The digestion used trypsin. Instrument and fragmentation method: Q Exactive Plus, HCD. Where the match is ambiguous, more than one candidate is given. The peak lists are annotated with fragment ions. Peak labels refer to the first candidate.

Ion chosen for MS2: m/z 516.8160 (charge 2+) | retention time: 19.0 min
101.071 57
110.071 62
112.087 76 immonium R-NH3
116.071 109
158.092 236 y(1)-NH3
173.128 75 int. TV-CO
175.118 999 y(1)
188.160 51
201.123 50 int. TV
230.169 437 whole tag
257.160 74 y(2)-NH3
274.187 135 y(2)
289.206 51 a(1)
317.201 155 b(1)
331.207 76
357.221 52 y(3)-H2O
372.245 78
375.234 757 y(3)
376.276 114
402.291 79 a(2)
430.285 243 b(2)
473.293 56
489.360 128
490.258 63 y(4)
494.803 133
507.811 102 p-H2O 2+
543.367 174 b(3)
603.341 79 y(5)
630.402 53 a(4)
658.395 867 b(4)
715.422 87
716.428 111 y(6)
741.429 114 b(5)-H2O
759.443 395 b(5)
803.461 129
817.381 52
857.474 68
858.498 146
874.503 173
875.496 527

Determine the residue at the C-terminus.
R (arginine).

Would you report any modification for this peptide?
Modified: yes (a TMT 6/10/11-plex tag on the N-terminus).

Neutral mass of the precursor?
The calculation (m/z − 1.00728) × 2 returns 1031.617 Da.

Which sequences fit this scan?
(+229.16)-SLIDTVR
Certainty: 99%

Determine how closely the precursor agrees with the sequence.
The m/z calculates to 516.8162, so the error is -0.3 ppm.